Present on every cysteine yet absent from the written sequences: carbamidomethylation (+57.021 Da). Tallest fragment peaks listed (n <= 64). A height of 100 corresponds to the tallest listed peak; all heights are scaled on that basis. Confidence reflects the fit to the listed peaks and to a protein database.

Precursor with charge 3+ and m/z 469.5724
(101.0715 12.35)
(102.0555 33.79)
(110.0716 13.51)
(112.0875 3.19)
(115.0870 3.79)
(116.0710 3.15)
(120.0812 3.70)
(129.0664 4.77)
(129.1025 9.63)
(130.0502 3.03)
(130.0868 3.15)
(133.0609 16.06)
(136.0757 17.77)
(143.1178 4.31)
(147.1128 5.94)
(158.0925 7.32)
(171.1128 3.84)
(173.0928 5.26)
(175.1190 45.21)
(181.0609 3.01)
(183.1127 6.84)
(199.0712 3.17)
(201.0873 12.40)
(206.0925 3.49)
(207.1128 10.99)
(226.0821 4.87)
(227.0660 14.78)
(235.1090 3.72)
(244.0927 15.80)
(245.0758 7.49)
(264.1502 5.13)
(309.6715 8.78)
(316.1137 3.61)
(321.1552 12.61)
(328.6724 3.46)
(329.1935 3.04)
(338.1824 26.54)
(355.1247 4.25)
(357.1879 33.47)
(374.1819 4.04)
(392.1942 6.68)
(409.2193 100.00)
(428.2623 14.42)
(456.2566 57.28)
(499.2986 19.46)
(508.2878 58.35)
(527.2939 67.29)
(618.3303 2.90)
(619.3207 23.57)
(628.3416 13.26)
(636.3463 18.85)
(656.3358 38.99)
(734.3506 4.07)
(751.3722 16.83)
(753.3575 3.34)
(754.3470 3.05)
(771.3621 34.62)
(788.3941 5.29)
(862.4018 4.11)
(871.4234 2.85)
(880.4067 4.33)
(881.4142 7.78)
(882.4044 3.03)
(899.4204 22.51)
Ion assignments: 175.1190 [y(1)+], 338.1824 [y(2)+], 409.2193 [y(3)+], 508.2878 [y(4)+], 636.3463 [y(5)+], 751.3722 [y(6)+], 357.1879 [b(3)+], 456.2566 [b(4)+], 527.2939 [b(5)+], 264.1502 [b(5)++], 656.3358 [b(6)+], 328.6724 [b(6)++], 771.3621 [b(7)+], 899.4204 [b(8)+], 158.0925 [y(1)-NH3+], 321.1552 [y(2)-NH3+], 392.1942 [y(3)-NH3+], 619.3207 [y(5)-NH3+], 734.3506 [y(6)-NH3+], 862.4018 [y(7)-H2O+], 753.3575 [b(7)-H2O+], 881.4142 [b(8)-H2O+], 329.1935 [a(3)+], 428.2623 [a(4)+], 499.2986 [a(5)+], 628.3416 [a(6)+], 871.4234 [a(8)+], 143.1178 [int VA-CO], 171.1128 [int VA], 173.0928 [int AE-CO], 201.0873 [int AE], 207.1128 [int AY-CO], 227.0660 [int ED-H2O], 235.1090 [int AY], 244.0927 [int DQ], 245.0758 [int ED], 316.1137 [int AED], 101.0715 [immonium Q], 102.0555 [immonium E], 112.0875 [immonium R-NH3], 136.0757 [immonium Y]
Interpretation: RAEVAEDQVAYR (confident, 99%)
Theoretical neutral mass: 1405.6950 Da
Intensity explained: 87%
Cleavages seen: 9 of 11
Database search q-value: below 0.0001
Source protein: Non-ribosomal peptide synthase/polyketide synthase (MXAN_4299, Q1D4E9)
Observed mass: 1405.695 Da
Order not shown by the fragments: R1-E3

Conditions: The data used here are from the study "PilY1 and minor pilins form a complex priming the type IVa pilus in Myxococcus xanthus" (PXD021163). Origin (species): Myxococcus xanthus DK 1622. Experimental condition: strain: DK1622 derivative. Cleavage enzyme: trypsin. Spectra from Q Exactive.